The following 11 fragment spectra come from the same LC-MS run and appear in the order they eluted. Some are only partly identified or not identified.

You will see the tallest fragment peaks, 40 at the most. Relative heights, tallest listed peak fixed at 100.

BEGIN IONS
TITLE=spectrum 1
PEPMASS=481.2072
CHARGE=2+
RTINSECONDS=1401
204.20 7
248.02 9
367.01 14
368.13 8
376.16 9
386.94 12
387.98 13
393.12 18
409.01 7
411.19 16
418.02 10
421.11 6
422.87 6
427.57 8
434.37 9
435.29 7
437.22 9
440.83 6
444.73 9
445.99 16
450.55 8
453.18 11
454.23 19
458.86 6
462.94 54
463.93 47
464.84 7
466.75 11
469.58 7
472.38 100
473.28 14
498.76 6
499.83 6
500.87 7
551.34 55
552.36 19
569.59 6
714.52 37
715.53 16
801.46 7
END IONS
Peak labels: y2 204.20, b2 248.02, y3 367.01, b3-H2O 393.12, b3 411.19, y4-NH3 437.22, y4 454.23, parent-H2O²⁺ 472.38, y5 551.34, y5 13C 552.36, y6 714.52, y6 13C 715.53, y7 801.46
Peptide: C(cam)SYPSYGK (99%)

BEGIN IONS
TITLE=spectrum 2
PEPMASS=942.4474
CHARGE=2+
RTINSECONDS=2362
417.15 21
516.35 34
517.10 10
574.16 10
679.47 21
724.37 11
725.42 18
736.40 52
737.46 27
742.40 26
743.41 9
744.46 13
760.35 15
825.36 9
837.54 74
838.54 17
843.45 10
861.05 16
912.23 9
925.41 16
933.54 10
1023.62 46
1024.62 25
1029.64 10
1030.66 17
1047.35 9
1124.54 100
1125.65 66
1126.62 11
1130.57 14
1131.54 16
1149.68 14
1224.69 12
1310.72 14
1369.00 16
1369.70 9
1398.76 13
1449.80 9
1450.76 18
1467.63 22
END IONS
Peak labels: y3 417.15, y4 516.35, b6 574.16, y5 679.47, y6 736.40, y6 13C 737.46, b8-H2O 742.40, b8-H2O 13C 743.41, b8 760.35, y7 837.54, y7 13C 838.54, b9-H2O 843.45, parent-H2O²⁺ 933.54, y8 1023.62, y8 13C 1024.62, b10-H2O 1029.64, b10 1047.35, y9 1124.54, y9 13C 1125.65, b11-H2O 1130.57, b11-NH3 1131.54, y11 1310.72, b14-H2O 1449.80, b14-NH3 1450.76, b14 1467.63
Peptide: AANTESSVTWTGYVQNR (99%)

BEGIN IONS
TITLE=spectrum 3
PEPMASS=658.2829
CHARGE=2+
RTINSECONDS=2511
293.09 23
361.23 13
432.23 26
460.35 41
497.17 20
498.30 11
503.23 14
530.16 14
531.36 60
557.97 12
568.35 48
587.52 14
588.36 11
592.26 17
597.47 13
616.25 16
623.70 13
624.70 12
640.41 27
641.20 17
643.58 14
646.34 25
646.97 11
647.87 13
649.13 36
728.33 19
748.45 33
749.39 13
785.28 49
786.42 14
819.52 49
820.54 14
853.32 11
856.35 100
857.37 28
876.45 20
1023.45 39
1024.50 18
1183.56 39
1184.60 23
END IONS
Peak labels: y2 293.09, b4 361.23, a5 432.23, b5 460.35, y4 497.17, b6 531.36, y5 568.35, parent-H2O²⁺ 649.13, y6 728.33, b8 748.45, b8 13C 749.39, y7 785.28, y7 13C 786.42, b9 819.52, b9 13C 820.54, y8 856.35, y8 13C 857.37, b10 876.45, b11 1023.45, b11 13C 1024.50, b12 1183.56, b12 13C 1184.60
Peptide: VGGFVAGC(cam)AGFC(cam)N (99%)

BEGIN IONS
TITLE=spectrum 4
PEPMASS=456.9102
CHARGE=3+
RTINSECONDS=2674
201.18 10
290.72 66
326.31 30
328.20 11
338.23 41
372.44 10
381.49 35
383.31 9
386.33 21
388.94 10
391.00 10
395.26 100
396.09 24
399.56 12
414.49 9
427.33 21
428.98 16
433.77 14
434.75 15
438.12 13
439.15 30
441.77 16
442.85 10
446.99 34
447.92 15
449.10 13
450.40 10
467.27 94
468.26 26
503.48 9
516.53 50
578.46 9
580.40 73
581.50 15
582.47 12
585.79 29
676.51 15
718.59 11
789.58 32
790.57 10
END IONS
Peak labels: y4²⁺ 290.72, y5²⁺ or b3-NH3 326.31, y2 338.23, b7-H2O²⁺ 386.33, b7²⁺ 395.26, y3 467.27, y3 13C 468.26, b9²⁺ 516.53, y4 580.40, y4 13C 581.50, b6 718.59, b7 789.58, b7 13C 790.57
Peptide: VKDLDFALEYR (99%)

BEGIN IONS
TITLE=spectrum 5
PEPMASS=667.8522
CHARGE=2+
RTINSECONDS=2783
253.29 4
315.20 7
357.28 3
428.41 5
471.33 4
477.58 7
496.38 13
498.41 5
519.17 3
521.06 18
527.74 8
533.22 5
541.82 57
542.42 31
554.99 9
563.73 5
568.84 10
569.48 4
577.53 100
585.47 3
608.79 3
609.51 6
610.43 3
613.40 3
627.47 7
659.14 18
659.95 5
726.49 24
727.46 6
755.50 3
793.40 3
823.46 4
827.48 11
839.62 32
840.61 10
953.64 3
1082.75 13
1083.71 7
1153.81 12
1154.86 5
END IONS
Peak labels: y4 496.38, b4 498.41, b9²⁺ 541.82, b10²⁺ 577.53, b5 627.47, parent-H2O²⁺ 659.14, b6 726.49, b6 13C 727.46, b7 839.62, b7 13C 840.61, b8 953.64, b9 1082.75, b9 13C 1083.71, b10 1153.81, b10 13C 1154.86
Peptide: RLEVEVLNEAY (99%)

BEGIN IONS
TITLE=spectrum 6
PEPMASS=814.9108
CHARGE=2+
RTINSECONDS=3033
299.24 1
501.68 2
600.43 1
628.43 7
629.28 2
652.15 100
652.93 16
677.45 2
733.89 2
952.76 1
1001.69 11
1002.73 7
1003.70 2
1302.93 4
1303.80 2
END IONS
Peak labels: a2 299.24, a5 600.43, b5 628.43, b5 13C 629.28, y11²⁺ 652.15, y5 677.45, y8 1001.69, y8 13C 1002.73, y11 1302.93, y11 13C 1303.80
Peptide: YYPGFPQVYEPLR (75%)

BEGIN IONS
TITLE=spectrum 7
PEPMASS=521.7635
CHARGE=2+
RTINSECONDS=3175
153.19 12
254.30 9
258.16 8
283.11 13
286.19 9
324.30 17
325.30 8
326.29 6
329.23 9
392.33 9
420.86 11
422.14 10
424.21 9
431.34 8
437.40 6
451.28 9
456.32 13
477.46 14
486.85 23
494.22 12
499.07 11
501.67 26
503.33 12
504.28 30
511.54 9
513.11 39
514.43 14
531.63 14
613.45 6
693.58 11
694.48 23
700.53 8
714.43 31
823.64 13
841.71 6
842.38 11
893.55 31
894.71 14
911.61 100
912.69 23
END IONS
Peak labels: b3 258.16, b4 329.23, parent-H2O²⁺ 513.11, b7 693.58, y6 714.43, y8 842.38, b9-H2O 893.55, b9-H2O 13C 894.71, b9 911.61, b9 13C 912.69
Peptide: SLGASNYFAL (99%)

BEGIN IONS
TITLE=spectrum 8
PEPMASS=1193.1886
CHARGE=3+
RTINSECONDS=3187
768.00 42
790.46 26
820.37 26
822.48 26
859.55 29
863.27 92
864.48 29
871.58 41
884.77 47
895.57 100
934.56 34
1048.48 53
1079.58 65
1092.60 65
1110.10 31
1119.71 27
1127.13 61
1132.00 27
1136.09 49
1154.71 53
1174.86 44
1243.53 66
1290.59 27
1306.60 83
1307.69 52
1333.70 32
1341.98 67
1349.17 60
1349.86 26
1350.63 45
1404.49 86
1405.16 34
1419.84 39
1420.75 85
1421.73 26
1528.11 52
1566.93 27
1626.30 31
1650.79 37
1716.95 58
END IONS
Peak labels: b13²⁺ 768.00, b7 895.57, y22²⁺ 1243.53, y11 1306.60, y11 13C 1307.69, y12 1419.84
Peptide: FM(ox)DRDDVPVWAGEAYASTEIDSGNYSC(cam)TFQK isolated at M+2 (60%); else FM(ox)DRDDVPVWAGEAYASTEIDSGN(deam)YSC(cam)TFQK isolated at M+1 (10%); else FM(ox)DRDDVPVWAGEAYASTEIDSGNYSC(cam)TFQ(deam)K isolated at M+1 (10%)
A deamidated peptide is hard to tell from a heavier isotope of the unmodified one.

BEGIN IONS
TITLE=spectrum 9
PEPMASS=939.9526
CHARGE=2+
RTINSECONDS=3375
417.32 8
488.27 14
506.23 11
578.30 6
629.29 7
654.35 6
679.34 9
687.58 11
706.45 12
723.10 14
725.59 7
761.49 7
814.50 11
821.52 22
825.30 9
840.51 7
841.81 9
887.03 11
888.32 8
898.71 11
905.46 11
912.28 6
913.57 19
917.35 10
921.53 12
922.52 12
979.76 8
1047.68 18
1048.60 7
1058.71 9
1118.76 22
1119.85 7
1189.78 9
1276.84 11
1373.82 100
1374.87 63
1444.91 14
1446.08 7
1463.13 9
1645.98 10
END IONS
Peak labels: b4-H2O 417.32, b5-H2O 488.27, b5 506.23, y13²⁺ 687.58, y6 706.45, y14²⁺ 723.10, b8 761.49, b9-H2O 814.50, y7 821.52, y16²⁺ 825.30, y9 1047.68, y9 13C 1048.60, b11 1058.71, y10 1118.76, y10 13C 1119.85, y11 1189.78, y12 1276.84, y13 1373.82, y13 13C 1374.87, y14 1444.91, y14 13C 1446.08, b16 1645.98
Peptide: ETGFAPSAALLDELDDSK (99%)

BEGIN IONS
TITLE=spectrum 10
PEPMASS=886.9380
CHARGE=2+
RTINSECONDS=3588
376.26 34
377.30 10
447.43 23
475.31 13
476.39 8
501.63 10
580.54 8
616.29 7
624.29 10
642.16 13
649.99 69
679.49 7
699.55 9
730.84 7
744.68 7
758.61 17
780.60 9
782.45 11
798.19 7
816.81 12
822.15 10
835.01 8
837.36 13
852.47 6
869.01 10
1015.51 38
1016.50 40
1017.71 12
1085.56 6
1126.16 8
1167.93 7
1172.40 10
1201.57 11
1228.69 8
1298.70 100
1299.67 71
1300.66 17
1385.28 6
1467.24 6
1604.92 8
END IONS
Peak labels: b3 376.26, b3 13C 377.30, a4 447.43, b4 475.31, y11²⁺ 649.99, y12²⁺ 699.55, b6 758.61, b7-H2O 837.36, y9 1015.51, b9 1085.56, y10 1201.57, y11 1298.70, y11 13C 1299.67
Peptide: FIDVPWPDDPTAIMR (90%)

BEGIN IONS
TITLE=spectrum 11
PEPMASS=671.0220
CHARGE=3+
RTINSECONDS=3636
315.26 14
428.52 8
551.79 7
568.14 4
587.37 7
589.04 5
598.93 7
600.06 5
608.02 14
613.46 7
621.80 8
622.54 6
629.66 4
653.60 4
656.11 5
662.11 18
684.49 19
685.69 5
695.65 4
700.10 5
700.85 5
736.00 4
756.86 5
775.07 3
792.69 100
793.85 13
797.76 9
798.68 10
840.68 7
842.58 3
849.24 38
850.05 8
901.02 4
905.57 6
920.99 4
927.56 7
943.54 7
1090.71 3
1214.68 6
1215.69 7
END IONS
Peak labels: y3 315.26, y4 428.52, b11-H2O²⁺ 598.93, b11²⁺ 608.02, y6 613.46, y7 684.49, y7 13C 685.69, b13²⁺ 700.10, b14²⁺ 756.86, b15²⁺ 792.69, y8 797.76, b16²⁺ 849.24, b11 1214.68
Peptide: TTNNANNLEELIANALPAK (90%)

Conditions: This one is from Acanthamoeba castellanii. Experimental condition: strain: ATCC 30010; material: extracellular vesicles from culture supernatant; medium: PYG medium (proteose peptone yeast extract glucose); extract: exosome-like vesicle protein, trypsin digest, desalted. Peptides were produced with trypsin as the protease. Fragmentation by CID; spectra measured on LTQ Orbitrap. Expect fragment mass errors of up to 0.5 m/z.